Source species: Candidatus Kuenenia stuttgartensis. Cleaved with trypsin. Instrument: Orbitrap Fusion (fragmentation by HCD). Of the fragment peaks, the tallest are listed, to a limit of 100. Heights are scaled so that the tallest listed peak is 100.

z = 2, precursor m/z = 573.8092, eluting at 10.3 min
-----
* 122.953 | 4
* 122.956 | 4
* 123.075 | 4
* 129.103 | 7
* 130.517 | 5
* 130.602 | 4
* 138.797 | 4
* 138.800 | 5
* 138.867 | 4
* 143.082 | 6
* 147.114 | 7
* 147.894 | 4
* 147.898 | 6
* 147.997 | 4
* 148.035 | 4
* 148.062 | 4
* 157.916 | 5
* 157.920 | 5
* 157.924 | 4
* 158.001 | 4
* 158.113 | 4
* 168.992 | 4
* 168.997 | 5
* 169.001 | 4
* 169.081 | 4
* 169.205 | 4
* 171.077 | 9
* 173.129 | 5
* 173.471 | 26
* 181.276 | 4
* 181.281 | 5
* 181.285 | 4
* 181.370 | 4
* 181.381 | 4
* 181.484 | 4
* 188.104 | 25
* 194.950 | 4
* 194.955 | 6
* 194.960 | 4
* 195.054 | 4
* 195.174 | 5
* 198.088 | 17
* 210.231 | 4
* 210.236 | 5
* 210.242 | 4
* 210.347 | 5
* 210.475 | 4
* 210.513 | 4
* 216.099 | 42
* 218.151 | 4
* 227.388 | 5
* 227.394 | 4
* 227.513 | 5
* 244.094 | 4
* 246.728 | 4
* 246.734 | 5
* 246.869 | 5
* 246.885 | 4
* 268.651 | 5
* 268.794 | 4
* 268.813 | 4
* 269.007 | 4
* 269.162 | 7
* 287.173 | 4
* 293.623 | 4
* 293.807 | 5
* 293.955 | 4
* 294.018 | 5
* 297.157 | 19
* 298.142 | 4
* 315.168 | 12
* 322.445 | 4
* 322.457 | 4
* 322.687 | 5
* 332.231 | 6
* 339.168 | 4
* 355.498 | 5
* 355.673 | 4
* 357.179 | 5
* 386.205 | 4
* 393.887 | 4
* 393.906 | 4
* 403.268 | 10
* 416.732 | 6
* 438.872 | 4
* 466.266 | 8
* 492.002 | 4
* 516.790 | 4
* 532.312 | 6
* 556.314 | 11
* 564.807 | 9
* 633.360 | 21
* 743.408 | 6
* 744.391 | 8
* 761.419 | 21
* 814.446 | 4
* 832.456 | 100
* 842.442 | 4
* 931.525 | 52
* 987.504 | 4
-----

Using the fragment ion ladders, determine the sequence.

For precursor m/z 573.8092 and charge 2+: neutral mass 1145.604 Da.

y series, reading in from the C-terminus, initial value water plus a proton (19.018):
y1 147.114: +128.096 = K
y3 332.231: +185.117 = a gap that fits G + K (order open)
y4 403.268: +71.037 = A
y5 532.312: +129.044 = E
y6 633.360: +101.048 = T
y7 761.419: +128.059 = Q
y8 832.456: +71.037 = A
y9 931.525: +99.069 = V
Whole peptide (MH+) minus the last y ion: 215.09 = a gap that fits N + T, or Q + S (order open)

b series (read from the N-terminus; start 1.007, a proton):
b2 216.099: +215.092 = a gap that fits N + T, or Q + S (order open)
b3 315.168: +99.069 = V
b4 386.205: +71.037 = A

So far the sequence reads [215.092]VAQTEA[185.117]K, with masses in place of the unread parts.

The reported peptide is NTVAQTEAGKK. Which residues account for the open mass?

- NT: calculated 215.091, observed 215.092
- GK: calculated 185.116, observed 185.117
The peptide's calculated mass is 1145.604 Da.

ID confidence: 99%
Fragment matches: 129.103 is y1-H2O; 147.114 is y1; 188.104 is a2; 198.088 is b2-H2O; 216.099 is b2; 287.173 is a3; 297.157 is b3-H2O; 298.142 is b3-NH3; 315.168 is b3; 332.231 is y3; 386.205 is b4; 403.268 is y4; 416.732 is y8++; 466.266 is y9++; 516.790 is y10++; 532.312 is y5; 564.807 is precursor-H2O++; 633.360 is y6; 743.408 is y7-H2O; 744.391 is y7-NH3; 761.419 is y7; 814.446 is y8-H2O; 832.456 is y8; 931.525 is y9